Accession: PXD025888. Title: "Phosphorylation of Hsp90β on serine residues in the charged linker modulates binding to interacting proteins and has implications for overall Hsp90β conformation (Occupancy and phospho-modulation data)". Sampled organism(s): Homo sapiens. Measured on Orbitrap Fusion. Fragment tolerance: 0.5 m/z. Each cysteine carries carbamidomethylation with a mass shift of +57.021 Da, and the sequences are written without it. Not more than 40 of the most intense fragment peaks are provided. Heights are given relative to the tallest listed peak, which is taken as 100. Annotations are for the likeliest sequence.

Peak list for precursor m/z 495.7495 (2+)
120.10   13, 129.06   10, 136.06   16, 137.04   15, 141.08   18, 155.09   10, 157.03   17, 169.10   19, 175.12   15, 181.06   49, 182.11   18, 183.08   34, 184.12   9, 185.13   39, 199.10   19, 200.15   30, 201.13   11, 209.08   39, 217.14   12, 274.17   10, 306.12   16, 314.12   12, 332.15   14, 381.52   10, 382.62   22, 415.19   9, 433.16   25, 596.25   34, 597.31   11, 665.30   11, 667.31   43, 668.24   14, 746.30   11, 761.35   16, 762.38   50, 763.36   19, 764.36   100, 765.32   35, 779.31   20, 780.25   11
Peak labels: 185.13 (y1); 332.15 (y2); 433.16 (y3); 596.25 (y4); 667.31 (y5); 764.36 (y6); 382.62 (y6²⁺); 314.12 (y2-H2O); 415.19 (y3-H2O); 209.08 (b2-H2O); 306.12 (b3-H2O); 199.10 (a2); 120.10 (immonium F); 136.06 (immonium Y); 597.31 (y4+i); 668.24 (y5+i); 765.32 (y6+i)
Ranked matches: {"EPPAYTFR(+10)": "99%"}
Mods: a heavy SILAC label on R8 | Elemental formula: C40[13C]6H65N7[15N]4O13 | Calculated mass: 989.4846 Da | Precursor error: -0.2 ppm | Residues the ladder does not order: E1-P2